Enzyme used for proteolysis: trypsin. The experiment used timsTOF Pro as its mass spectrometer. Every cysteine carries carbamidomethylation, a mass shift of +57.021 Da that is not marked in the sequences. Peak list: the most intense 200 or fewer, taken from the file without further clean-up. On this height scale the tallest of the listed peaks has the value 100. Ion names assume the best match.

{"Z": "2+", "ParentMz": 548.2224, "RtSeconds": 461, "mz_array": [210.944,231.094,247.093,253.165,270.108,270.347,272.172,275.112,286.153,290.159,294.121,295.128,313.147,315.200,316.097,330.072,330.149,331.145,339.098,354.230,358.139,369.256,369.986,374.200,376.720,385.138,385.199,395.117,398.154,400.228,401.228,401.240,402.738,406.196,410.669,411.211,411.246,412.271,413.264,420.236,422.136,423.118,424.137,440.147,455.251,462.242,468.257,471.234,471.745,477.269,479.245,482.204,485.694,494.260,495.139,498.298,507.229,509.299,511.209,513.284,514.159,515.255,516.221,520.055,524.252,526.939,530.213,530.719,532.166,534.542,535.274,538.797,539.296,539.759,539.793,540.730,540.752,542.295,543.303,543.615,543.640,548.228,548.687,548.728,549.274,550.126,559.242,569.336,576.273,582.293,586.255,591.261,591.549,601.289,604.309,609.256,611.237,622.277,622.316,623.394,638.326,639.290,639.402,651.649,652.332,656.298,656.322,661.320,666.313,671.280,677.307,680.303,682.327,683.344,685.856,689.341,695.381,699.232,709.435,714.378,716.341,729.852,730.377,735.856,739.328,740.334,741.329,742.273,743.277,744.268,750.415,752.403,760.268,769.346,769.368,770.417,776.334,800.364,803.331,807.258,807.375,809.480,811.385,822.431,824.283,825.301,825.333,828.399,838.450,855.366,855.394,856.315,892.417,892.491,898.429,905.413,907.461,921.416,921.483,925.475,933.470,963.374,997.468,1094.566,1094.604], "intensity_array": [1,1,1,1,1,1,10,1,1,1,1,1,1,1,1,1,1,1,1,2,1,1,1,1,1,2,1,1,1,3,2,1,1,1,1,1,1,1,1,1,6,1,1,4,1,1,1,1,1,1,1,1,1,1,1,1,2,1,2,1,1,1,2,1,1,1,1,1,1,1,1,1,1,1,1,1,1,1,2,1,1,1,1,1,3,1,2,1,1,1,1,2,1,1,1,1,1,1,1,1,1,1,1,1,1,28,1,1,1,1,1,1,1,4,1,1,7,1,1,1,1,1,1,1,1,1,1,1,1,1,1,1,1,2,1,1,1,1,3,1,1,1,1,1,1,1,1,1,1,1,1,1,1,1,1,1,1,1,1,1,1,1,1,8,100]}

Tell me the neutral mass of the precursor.
It comes to 1094.430 Da, via (m/z − 1.00728) × 2.

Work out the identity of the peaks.
y2: 272.172
y5: 559.242
y6: 656.298
y7: 803.331
b3: 440.147
b3-H2O: 422.136
prec-CH4SO^2+: 516.221
int PGD: 270.108

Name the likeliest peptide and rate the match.
- EYM[Oxidation]PGDDPR (99%)
Probably mixed in: AALRPADGPAR (2+), giving y4 400.228, y5 515.255, y7 683.344, b7 695.381, b8 752.403